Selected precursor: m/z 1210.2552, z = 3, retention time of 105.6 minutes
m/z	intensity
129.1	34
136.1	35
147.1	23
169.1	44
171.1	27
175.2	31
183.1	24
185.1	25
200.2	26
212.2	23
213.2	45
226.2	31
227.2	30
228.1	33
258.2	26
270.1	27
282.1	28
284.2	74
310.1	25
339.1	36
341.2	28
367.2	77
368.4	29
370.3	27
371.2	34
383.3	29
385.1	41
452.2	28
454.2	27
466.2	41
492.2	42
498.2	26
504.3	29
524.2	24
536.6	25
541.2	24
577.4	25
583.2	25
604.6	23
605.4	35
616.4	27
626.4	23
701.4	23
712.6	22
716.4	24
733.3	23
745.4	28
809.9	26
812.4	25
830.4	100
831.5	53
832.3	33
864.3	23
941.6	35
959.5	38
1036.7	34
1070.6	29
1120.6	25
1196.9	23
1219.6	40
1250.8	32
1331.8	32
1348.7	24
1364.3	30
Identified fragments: 147.1 [y1 +K], 492.2 [y4 +DET], 605.4 [y5 +L], 733.3 [y6 +Q], 367.2 [y6^2], 830.4 [y7 +P], 959.5 [y8 +E], 1331.8 [y11 +LMQ], 745.4 [b7], 129.1 [y1-H2O], 716.4 [y6-NH3], 812.4 [y7-H2O], 371.2 [b4-H2O], 1070.6 [b10 or y9-NH3], 831.5 [y7+i]
Plausible peptides:
1) IM(ox)AGLDQPNNGDAFLAPDATVGILMQEPQLDETK | 60%
2) IMAGLDQPNNGDAFLAPDATVGILM(ox)QEPQLDETK | 25%
Neutral mass: 3627.744 Da

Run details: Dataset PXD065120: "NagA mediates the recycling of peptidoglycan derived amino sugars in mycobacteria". The sample derives from Mycolicibacterium smegmatis. Conditions of this sample: material: whole cells; medium: Middlebrook 7H9; time: mid-exponential phase (OD600 0.8); genotype: nagA deletion mutant. The protein sample was treated with trypsin for digestion. The peptides were measured on Orbitrap Fusion. Fragment m/z values are accurate only to about 0.5.